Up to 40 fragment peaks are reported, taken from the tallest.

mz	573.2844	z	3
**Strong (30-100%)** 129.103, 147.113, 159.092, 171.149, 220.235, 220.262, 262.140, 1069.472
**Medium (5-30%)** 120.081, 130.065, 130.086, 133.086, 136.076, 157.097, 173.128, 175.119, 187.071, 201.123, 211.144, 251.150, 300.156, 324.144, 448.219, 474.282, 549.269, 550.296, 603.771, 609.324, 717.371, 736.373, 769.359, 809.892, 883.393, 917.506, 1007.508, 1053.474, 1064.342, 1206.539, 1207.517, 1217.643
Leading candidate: VGELLHWNGYTWDK
ID confidence: 0.99
Elemental formula: C81H112N20O22 | Mass error: +3.1 ppm | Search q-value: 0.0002 | Source protein: Uncharacterized protein (BN1205_023640, B6KJR0) | Position in protein: 302-315 | Observed mass: 1716.831 Da | Order not fixed by the main ion series: E3-L5, G9-Y10
Fragment ions: 129.103 (a2); 130.086 (y1-NH3); 136.076 (imm. Y); 147.113 (y1); 157.097 (b2); 159.092 (imm. W); 187.071 (GE internal); 251.150 (LH internal); 262.140 (y2); 300.156 (GEL internal); 324.144 (HW internal); 448.219 (y3); 549.269 (y4); 603.771 (y9++); 769.359 (y6); 809.892 (y13++); 883.393 (y7); 1069.472 (y8); 1206.539 (y9)

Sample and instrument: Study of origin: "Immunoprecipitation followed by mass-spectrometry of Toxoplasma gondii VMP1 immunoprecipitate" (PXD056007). Organism(s): Toxoplasma gondii RH. Sample conditions: strain: RH TIR1; material: tachyzoites grown in human foreskin fibroblasts; genotype: VMP1 auxin-inducible degron, HA-tagged; treatment: no auxin (IAA); time: 48 h post-infection; extract: anti-HA immunoprecipitate. The digest was prepared with trypsin. Measured on Q Exactive HF (HCD).